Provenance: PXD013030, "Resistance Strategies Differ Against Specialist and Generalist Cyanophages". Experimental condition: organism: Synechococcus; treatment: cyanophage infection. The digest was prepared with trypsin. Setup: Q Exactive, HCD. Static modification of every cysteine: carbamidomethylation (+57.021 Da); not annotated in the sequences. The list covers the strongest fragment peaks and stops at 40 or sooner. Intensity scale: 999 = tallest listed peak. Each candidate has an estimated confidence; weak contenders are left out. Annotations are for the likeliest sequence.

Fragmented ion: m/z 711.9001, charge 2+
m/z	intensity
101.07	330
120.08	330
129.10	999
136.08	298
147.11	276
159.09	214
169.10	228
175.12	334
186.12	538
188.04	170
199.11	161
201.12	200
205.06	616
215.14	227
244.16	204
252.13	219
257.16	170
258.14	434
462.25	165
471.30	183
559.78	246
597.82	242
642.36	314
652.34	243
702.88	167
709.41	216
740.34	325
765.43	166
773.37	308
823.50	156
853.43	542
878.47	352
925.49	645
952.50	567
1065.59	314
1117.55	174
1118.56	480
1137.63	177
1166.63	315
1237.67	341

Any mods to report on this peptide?
No, none.

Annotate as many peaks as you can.
y1+ +K (147.11); y4+ +DLS (462.25); y6+ +YD (740.34); y7+ +I (853.43); y8+ +V (952.50); y9+ +L (1065.59); y10+ +T (1166.63); y11+ +A (1237.67); b2+ +GK (186.12); b3+ +A (257.16); b5+ +TL (471.30); y1-H2O+ (129.10); b2-NH3+ (169.10); p-H2O++ (702.88); immonium Y (136.08)

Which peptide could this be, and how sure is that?
* GKATLVIYDDLSK (prob. 0.90)

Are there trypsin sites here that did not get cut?
Uncut after K2; total 1.

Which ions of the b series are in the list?
b2, b3 and b5.

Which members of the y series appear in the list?
y1, y4, y6, y7, y8, y9, y10 and y11.

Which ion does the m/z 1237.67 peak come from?
It is y11+ at m/z 1237.67: the last 11 residues (ATLVIYDDLSK), charge 1+.